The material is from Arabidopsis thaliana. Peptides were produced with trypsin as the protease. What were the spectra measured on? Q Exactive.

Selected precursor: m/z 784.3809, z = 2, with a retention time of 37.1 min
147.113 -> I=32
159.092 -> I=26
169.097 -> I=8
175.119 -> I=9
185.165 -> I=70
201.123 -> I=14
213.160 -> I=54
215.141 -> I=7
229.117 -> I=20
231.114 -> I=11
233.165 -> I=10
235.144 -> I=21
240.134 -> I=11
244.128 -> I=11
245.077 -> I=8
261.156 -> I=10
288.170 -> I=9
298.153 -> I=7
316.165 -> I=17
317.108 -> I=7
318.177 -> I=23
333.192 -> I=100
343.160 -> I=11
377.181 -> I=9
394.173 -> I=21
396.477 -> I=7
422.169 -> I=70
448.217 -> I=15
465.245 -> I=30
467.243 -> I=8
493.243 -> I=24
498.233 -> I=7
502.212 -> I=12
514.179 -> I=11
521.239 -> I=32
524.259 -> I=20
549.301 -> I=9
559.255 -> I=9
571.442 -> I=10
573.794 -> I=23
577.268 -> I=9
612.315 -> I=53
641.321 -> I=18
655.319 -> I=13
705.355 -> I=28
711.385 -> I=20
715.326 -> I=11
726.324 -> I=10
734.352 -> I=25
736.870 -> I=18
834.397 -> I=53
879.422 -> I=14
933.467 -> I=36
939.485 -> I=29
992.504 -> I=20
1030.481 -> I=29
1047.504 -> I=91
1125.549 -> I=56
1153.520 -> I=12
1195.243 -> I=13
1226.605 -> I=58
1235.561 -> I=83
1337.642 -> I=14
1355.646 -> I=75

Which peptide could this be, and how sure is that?
[Gln->pyro-Glu]-QFYVNVEKEDWK - 90%

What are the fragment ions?
147.113 y1, 159.092 W immonium, 201.123 internal-VE-CO, 229.117 internal-VE, 231.114 a2, 245.077 internal-ED, 316.165 y2-NH3, 333.192 y2, 343.160 internal-NVE, 377.181 internal-YVN, 394.173 a3, 422.169 b3, 448.217 y3, 467.243 y7++, 493.243 a4, 502.212 internal-EKED, 521.239 b4, 524.259 y8++, 559.255 y4-H2O, 573.794 y9++, 577.268 y4, 655.319 y10++, 705.355 y5, 734.352 b6, 834.397 y6, 933.467 y7, 1030.481 y8-NH3, 1047.504 y8, 1235.561 b10
Looks chimeric with: IVETGEDIVFFGNK (2+, m/z 784.40): 213.160 b2, 261.156 y2, 318.177 y3, 465.245 y4, 612.315 y5, 711.385 y6, 1125.549 y10, 1226.605 y11, 1355.646 y12